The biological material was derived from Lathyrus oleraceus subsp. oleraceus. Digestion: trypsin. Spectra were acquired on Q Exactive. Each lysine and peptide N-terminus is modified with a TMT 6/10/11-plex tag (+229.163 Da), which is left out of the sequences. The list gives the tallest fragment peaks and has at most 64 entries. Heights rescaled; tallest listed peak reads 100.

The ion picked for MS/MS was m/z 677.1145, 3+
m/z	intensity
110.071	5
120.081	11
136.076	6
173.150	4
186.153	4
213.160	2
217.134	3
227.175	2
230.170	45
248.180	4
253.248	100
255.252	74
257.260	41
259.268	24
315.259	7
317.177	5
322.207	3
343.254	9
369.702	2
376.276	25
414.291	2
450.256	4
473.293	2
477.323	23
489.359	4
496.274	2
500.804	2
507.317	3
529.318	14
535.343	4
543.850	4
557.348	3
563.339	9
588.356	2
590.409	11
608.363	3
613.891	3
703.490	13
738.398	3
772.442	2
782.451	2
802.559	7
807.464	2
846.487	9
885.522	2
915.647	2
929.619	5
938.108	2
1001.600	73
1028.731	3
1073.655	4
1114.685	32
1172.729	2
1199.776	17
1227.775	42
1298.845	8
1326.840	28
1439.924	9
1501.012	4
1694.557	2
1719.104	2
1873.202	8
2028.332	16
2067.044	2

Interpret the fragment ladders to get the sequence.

Neutral precursor mass: 2028.322 Da, from m/z 677.1145 at charge 3+.

y series, C-terminal residue first, counted from water plus a proton (19.018):
y1 376.276: +357.258 = K(+229.16)
y2 477.323: +101.047 = T
y3 590.409: +113.086 = L/I
y4 703.490: +113.081 = L/I
y5 802.559: +99.069 = V
y6 915.647: +113.088 = L/I
y7 1028.731: +113.084 = L/I
y9 1501.012: +472.281 = a gap that fits D + K(+229.16) (order open)
Step from the last y ion to MH+: 528.32 = a gap that fits L/I + W, after taking off the terminal +229.16 (order open)

b ions, from the N-terminus, starting at a proton (1.007):
b1 343.254: +342.247 = L/I with the terminal +229.16
b2 414.291: +71.037 = A
b3 529.318: +115.027 = D
b5 1001.600: +472.282 = a gap that fits D + K(+229.16) (order open)
b6 1114.685: +113.085 = L/I
b7 1227.775: +113.090 = L/I
b8 1326.840: +99.065 = V
b9 1439.924: +113.084 = L/I
Subtracting water and the last b ion from MH+: 571.39 = an unassigned stretch

Result: LAD{472.282}LLVLLTK, incomplete where a mass is shown. Leu and Ile weigh the same, so both are written L.

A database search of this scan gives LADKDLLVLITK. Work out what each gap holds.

472.282 = K(tmt)D (calculated 472.285)
Whole peptide: calculated 2028.317 Da, measured 2028.322.

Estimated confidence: 0.99
Fragment annotation:
230.170  whole tag
315.259  a1+
343.254  b1+
376.276  y1+
414.291  b2+
477.323  y2+
529.318  b3+
590.409  y3+
703.490  y4+
802.559  y5+
915.647  y6+
1001.600  b5+
1028.731  y7+
1114.685  b6+
1199.776  a7+
1227.775  b7+
1298.845  a8+
1326.840  b8+
1439.924  b9+
1501.012  y9+